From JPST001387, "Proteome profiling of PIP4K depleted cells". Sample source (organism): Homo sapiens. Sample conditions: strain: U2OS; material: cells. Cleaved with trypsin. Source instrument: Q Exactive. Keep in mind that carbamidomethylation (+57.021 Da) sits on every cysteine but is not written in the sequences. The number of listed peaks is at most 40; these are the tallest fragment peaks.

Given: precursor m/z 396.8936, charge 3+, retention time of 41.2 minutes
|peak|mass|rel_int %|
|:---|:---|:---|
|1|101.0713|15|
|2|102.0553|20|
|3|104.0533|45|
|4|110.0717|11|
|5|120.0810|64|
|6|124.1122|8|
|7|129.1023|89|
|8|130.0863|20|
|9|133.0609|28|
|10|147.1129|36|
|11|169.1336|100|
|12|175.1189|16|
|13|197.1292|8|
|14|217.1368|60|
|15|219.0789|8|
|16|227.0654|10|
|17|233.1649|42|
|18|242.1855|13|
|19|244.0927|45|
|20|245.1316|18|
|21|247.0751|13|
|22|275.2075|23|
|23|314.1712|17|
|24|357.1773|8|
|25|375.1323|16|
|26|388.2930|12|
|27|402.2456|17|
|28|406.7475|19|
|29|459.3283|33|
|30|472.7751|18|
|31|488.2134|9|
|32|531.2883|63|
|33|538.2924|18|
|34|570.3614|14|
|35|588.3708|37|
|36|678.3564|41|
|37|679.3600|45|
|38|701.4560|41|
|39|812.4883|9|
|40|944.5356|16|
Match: LMDQLEALKK (0.99)
Modified residues: none
Chemical formula: C52H93N13O16S
Calculated mass: 1187.6584 Da
Precursor error: +0.5 ppm
Bonds covered: 8 of 9
Source protein: Vacuolar protein sorting-associated protein VTA1 homolog (VTA1, Q9NP79)
Fragment assignments: 129.1023 y1-H2O, 217.1368 a2, 104.0533 immonium M, 701.4560 y6, 588.3708 y5, 147.1129 y1, 459.3283 y4, 275.2075 y2, 102.0553 immonium E, 130.0863 y1-NH3, 406.7475 y7-NH3++, 538.2924 y9++, 245.1316 b2, 472.7751 y8++, 314.1712 int LEA, 944.5356 y8, 375.1323 int MDQ, 101.0713 immonium Q, 570.3614 y5-H2O, 388.2930 y3, 812.4883 y7-NH3, 488.2134 b4, 357.1773 int DQL